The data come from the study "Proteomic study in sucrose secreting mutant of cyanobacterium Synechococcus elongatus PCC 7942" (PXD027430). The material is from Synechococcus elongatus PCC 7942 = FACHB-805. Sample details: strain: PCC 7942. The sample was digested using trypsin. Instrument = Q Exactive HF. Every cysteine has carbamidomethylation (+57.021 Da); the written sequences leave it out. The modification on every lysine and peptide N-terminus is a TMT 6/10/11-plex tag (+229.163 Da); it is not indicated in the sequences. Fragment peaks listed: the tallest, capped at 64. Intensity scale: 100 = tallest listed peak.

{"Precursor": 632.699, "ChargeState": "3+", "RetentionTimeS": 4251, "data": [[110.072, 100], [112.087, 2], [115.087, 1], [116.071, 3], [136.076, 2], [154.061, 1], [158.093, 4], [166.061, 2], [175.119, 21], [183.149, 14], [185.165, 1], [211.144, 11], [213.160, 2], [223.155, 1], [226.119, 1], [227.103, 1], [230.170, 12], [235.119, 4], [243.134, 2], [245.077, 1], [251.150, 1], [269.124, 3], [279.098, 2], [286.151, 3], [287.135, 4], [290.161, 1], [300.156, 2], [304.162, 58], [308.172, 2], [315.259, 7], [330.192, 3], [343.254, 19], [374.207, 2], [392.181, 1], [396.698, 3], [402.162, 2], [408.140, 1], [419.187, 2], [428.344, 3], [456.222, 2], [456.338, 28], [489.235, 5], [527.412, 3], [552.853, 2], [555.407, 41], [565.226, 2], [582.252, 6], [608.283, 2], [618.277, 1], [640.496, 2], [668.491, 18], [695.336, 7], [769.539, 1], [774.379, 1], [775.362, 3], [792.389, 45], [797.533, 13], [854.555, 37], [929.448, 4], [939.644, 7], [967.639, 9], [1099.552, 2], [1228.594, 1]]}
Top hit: IIVIEGLHPLYDER, very strong, 99%
Mods: only the fixed ones; Calculated monoisotopic mass: 1895.0719 Da; Intensity explained: 97%; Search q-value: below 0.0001; Measured neutral mass: 1895.075 Da; Order not shown by the fragments: none
Explained peaks: {"110.072": "H immonium", "112.087": "R-NH3 immonium", "136.076": "Y immonium", "158.093": "y(1)-NH3", "175.119": "y(1)", "183.149": "internal PL-CO", "185.165": "internal IV-CO", "211.144": "internal PL", "213.160": "internal IV", "223.155": "internal LH-CO", "230.170": "tag ion", "235.119": "internal HP", "243.134": "internal IE", "245.077": "internal DE", "251.150": "internal LH", "279.098": "internal YD", "286.151": "y(2)-H2O", "287.135": "y(2)-NH3", "300.156": "internal IEG", "304.162": "y(2)", "308.172": "internal GLH", "315.259": "a(1)", "343.254": "b(1)", "374.207": "internal PLY", "392.181": "internal LYD", "396.698": "y(6)++", "402.162": "y(3)-NH3", "408.140": "internal YDE", "419.187": "y(3)", "428.344": "a(2)", "456.222": "y(7)-H2O++", "456.338": "b(2)", "489.235": "internal PLYD", "527.412": "a(3)", "552.853": "b(8)++", "555.407": "b(3)", "565.226": "y(4)-NH3", "582.252": "y(4)", "618.277": "internal PLYDE", "640.496": "a(4)", "668.491": "b(4)", "695.336": "y(5)", "769.539": "a(5)", "774.379": "y(6)-H2O", "775.362": "y(6)-NH3", "792.389": "y(6)", "797.533": "b(5)", "854.555": "b(6)", "929.448": "y(7)", "939.644": "a(7)", "967.639": "b(7)", "1099.552": "y(9)", "1228.594": "y(10)"}